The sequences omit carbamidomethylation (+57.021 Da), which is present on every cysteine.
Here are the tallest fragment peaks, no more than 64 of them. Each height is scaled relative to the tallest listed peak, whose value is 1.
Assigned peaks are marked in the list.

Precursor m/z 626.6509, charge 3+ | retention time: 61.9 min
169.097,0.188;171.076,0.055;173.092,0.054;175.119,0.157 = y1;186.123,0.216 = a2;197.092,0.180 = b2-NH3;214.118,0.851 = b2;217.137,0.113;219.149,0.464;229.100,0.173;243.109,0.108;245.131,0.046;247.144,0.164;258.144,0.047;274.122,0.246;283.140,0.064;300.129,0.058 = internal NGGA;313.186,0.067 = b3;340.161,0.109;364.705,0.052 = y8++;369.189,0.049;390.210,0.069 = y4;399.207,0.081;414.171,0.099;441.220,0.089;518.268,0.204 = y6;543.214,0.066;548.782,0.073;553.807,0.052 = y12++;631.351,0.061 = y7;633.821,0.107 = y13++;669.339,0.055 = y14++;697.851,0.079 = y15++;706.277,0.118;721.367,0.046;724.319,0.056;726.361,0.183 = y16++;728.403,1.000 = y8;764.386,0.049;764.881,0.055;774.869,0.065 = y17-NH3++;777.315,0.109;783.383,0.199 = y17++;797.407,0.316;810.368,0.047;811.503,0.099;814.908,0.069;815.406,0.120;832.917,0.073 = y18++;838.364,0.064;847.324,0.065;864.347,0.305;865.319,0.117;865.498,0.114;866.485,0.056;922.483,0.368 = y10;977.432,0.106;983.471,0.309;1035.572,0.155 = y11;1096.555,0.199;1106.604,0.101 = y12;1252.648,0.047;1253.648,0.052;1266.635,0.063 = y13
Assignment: VNVNGGACALGHPIGASGAR (confident)
Modified residues: only the fixed ones; Formula: C77H128N28O25S; Precursor error: -0.9 ppm; Backbone bonds with an ion: 14 of 19; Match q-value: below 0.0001; Species: Ruegeria pomeroyi; Neutral mass: 1876.931 Da; Residues whose order the peaks leave open: V1-N2, G11-H12, G15-A16, S17-A19
Likely interfering peptide: VFTSSTGVIGEPMKHER/3 at m/z 625.65, with b2 247.144; y3 441.220; y6 797.407; y8 983.471; y9 1096.555; y11 1252.648

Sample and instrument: The study's record names Alteromonas macleodii and Ruegeria pomeroyi DSS-3. Proteins were proteolysed with trypsin. The measurements were made on Orbitrap Fusion.